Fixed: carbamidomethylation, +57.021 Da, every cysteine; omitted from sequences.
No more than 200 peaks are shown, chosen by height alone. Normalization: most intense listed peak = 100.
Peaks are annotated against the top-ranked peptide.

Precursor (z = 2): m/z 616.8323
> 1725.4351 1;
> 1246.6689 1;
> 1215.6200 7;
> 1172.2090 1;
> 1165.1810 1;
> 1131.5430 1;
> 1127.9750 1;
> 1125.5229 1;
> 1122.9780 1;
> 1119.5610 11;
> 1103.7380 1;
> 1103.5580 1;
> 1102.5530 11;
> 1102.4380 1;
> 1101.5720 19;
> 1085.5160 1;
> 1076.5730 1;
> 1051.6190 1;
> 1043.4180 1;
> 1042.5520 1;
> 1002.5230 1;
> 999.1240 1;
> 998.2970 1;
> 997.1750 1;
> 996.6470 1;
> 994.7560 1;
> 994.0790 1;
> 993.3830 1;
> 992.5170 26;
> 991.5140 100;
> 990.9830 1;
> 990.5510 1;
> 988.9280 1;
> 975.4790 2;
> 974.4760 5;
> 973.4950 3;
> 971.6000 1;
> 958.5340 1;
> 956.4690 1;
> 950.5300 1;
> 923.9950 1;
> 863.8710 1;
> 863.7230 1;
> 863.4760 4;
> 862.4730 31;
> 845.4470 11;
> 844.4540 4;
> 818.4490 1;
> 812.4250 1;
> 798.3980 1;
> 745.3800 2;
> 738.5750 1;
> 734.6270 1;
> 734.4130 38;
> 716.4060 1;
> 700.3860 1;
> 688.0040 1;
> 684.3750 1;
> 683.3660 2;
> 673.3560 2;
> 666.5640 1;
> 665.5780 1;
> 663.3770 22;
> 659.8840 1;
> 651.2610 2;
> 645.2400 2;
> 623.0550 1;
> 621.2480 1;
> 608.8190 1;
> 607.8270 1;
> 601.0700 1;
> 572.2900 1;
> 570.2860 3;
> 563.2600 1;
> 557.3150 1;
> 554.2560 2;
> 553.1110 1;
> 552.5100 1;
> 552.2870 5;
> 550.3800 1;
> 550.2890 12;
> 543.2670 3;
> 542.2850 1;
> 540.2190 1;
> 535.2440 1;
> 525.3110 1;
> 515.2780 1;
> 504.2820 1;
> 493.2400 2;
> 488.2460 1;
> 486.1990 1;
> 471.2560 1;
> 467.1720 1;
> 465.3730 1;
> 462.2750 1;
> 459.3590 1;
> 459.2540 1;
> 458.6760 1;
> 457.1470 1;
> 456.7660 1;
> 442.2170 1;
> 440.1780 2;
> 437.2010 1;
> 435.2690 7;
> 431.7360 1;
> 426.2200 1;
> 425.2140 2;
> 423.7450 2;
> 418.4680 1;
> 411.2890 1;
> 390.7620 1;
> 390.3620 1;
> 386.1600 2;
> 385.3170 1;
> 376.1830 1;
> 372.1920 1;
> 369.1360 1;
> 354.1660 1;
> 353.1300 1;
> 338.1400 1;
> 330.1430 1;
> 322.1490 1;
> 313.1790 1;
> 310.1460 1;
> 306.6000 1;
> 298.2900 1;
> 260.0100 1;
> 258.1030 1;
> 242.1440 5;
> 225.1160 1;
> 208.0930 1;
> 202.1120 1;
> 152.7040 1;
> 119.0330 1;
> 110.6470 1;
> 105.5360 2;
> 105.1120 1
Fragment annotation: 242.1440: b2+; 354.1660: b3-NH3+; 376.1830: int. LDF; 431.7360: y7++; 435.2690: y3+; 542.2850: a5+; 550.2890: y4+; 570.2860: b5+; 607.8270: p-H2O++; 663.3770: y5+; 683.3660: b6+; 684.3750: b6+ iso1; 716.4060: y6-H2O+; 734.4130: y6+; 798.3980: b7+; 844.4540: y7-H2O+; 845.4470: y7-NH3+; 862.4730: y7+; 863.4760: y7+ iso1; 973.4950: y8-H2O+; 974.4760: y8-NH3+; 975.4790: y8-NH3+ iso1; 991.5140: y8+; 992.5170: y8+ iso1; 1101.5720: y9-H2O+; 1102.5530: y9-NH3+; 1103.5580: y9-NH3+ iso1; 1119.5610: y9+
Ranking:
* LQEQALDFIR (prob. 99%)
Mods: none
Molecular formula: C55H89N15O17
Monoisotopic mass: 1231.6561 Da
Error: -4.9 ppm
Explained intensity: 78%
Cleavages seen: 7 of 9
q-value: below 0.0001
Source protein: Armadillo repeat-containing protein 8 (PDIGIT_LOCUS4169, A0A9W4XSG8)
Position in protein: 814-823
Organism: Periconia digitata
Measured neutral mass: 1231.650 Da
Residues the ladder does not order: F8-R10

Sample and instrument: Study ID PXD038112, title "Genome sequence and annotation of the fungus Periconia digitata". The sample derives from Periconia digitata. Recorded for this sample: strain: Y3 (CNCM I-4278); material: mycelium. The digest was prepared with trypsin. Analysis was carried out on timsTOF Pro.